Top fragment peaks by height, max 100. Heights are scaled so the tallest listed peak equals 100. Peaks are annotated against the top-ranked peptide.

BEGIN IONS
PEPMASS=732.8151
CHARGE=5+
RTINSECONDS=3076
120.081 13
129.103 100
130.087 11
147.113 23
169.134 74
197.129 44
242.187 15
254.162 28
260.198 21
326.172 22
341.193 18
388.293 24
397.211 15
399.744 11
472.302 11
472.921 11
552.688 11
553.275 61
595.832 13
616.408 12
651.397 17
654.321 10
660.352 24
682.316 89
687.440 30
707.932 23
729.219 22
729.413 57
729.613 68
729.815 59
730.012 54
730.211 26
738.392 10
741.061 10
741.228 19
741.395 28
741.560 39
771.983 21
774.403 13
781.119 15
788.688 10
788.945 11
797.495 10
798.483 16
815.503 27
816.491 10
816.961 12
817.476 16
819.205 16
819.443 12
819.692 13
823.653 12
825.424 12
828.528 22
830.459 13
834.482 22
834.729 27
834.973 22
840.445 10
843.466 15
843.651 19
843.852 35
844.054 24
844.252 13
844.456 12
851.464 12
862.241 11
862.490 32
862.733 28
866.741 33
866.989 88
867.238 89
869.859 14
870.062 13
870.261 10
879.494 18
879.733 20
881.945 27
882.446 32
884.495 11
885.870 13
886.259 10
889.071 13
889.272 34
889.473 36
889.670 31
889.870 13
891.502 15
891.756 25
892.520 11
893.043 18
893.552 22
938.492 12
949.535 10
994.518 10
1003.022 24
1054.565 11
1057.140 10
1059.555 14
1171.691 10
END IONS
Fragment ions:
129.103,y(1)-H2O+
130.087,y(1)-NH3+
147.113,y(1)+
169.134,a(2)+
197.129,b(2)+
242.187,y(2)-H2O+
260.198,y(2)+
326.172,b(3)+
341.193,int. RPS
388.293,y(3)+
397.211,b(4)+
399.744,y(7)-NH3++
472.302,y(8)++
472.921,b(13)+++
552.688,y(15)+++
595.832,b(11)++
616.408,y(5)+
651.397,y(12)++
660.352,b(12)++
687.440,y(6)+
707.932,y(13)++
729.219,p-H2O^5
729.413,p-NH3^5
729.613,p-NH3^5 isotope
729.815,p-NH3^5 2nd isotope
730.012,p-NH3^5 3rd isotope
771.983,y(14)++
774.403,b(14)++
781.119,y(21)+++
797.495,y(7)-H2O+
798.483,y(7)-NH3+
815.503,y(7)+
828.528,y(15)++
862.490,y(23)+++
881.945,b(16)++
882.446,b(16)++ isotope
893.043,y(16)++
893.552,y(16)++ isotope
938.492,b(17)++
1003.022,b(18)++
1057.140,y(19)++
1059.555,b(19)++
Top hit: PVEAIKRPSPDEPMTNLELKISASLKQALDKLK
Confidence: 0.99
Modifications: none | Elemental formula: C162H279N43O50S | Theoretical neutral mass: 3659.0332 Da | Error: +1.6 ppm | Protein: Cysteine and histidine-rich domain-containing protein 1 (CHORDC1, Q9UHD1) | Location: 102-134 | Observed mass: 3659.039 Da | Order taken from the database: P1-V2, I5-P10, T15-N16, S22-L25, L29-D30

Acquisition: Sample source (organism): Homo sapiens. Proteolysis: trypsin. Ion dissociation was performed by HCD.